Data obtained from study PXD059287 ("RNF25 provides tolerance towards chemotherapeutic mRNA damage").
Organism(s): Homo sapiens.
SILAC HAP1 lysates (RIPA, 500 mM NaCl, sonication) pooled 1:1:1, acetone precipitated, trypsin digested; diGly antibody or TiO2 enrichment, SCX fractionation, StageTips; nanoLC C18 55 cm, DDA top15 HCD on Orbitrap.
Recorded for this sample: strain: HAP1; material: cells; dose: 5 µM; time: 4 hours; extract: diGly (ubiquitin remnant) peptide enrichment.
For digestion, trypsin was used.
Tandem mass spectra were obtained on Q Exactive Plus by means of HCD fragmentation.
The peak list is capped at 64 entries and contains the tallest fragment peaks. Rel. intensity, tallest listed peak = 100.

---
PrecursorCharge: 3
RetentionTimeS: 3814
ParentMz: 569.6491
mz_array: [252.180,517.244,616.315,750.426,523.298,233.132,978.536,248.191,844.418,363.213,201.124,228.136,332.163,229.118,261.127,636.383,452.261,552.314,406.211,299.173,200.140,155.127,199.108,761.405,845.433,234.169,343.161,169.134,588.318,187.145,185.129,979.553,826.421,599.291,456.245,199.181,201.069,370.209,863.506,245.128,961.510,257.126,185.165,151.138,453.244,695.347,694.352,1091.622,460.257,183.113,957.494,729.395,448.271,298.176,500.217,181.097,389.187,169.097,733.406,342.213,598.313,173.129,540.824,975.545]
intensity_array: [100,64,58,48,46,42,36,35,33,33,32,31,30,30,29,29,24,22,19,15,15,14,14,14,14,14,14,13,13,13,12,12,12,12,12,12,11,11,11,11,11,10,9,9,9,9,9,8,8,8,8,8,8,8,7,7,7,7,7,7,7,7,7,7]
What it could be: {"M[Oxidation]IAGQVLDINLAAEPK[Label:13C(6)15N(2)]": "firm"}
Modifications: oxidation on M1 and a heavy SILAC label on K16; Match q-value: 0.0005; Protein match: Heterogeneous nuclear ribonucleoproteins C1/C2 (HNRNPC, P07910); Protein positions: 74-89; Species: Homo sapiens; Precursor neutral mass: 1705.925 Da; Order taken from the database: M1-I2, A13-E14
Annotated peaks: y1 at 155.127, int(IA) at 185.129, int(QV-CO) at 200.140, int(LD-CO) at 201.124, int(QV) at 228.136, int(LD) at 229.118, a2 at 233.132, y2-H2O at 234.169, y2 at 252.180, int(AGQ) at 257.126, b2 at 261.127, int(NLA) at 299.173, b3 at 332.163, int(DIN) at 343.161, y3-H2O at 363.213, int(IAGQ) at 370.209, b4 at 389.187, y4 at 452.261, b5-CH4SO at 453.244, int(QVLD) at 456.245, b5-NH3 at 500.217, b5 at 517.244, y5 at 523.298, b6-CH4SO at 552.314, a6 at 588.318, b6-H2O at 598.313, b6-NH3 at 599.291, b6 at 616.315, y6 at 636.383, b7 at 729.395, y7-NH3 at 733.406, y7 at 750.426, b8-H2O at 826.421, b8 at 844.418, y8 at 863.506, b9 at 957.494, y9-NH3 at 961.510, y9 at 978.536, y10 at 1091.622